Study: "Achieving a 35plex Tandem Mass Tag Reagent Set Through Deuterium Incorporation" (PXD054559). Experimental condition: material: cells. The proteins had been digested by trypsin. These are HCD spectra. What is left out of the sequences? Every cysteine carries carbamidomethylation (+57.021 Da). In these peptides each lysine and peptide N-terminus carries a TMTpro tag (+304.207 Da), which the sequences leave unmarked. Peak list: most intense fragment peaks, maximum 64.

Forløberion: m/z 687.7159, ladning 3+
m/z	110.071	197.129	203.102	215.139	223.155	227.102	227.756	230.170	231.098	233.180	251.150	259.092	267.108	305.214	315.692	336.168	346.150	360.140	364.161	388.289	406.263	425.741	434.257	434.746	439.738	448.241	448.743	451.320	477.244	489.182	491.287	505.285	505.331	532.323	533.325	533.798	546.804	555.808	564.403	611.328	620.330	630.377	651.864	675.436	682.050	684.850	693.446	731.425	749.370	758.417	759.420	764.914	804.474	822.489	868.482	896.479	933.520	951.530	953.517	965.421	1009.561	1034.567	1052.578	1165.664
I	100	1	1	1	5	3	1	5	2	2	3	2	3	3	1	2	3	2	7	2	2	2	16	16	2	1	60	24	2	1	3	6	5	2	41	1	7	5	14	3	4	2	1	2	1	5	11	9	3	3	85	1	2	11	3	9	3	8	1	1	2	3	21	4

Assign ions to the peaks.
110.071,immonium H
197.129,int. VP
203.102,int. TE-CO
215.139,int. IT
223.155,int. HI-CO
227.102,int. PE
231.098,int. TE
251.150,int. HI
259.092,int. EE
267.108,int. EH
305.214,whole tag
346.150,int. PEH-H2O
360.140,int. TEE
364.161,int. PEH
406.263,a1
434.257,b1
439.738,b5-H2O^2+
448.743,b5^2+
451.320,y1
477.244,int. PEHI
489.182,int. TEEE
505.285,b6^2+
505.331,a2
533.325,b2
546.804,b7-H2O^2+
555.808,b7^2+
564.403,y2
611.328,b8-H2O^2+
620.330,b8^2+
630.377,b3
651.864,y8^2+
675.436,y3-H2O
684.850,b9^2+
693.446,y3
731.425,a4
749.370,b10^2+
759.420,b4
764.914,y10^2+
804.474,y4-H2O
822.489,y4
868.482,a5
896.479,b5
933.520,y5-H2O
951.530,y5
1009.561,b6
1034.567,y6-H2O
1052.578,y6
1165.664,y7

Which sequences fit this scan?
EVPEHITEEELK
Estimated probability: 99%

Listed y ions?
y1, y2, y3, y4, y5, y6, y7, y8 and y10.

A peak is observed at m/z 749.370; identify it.
m/z 749.370 is assigned as b10^2+, that is, the first 10 residues (EVPEHITEEE), charge 2+.

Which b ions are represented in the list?
b1, b2, b3, b4, b5, b6, b7, b8, b9 and b10.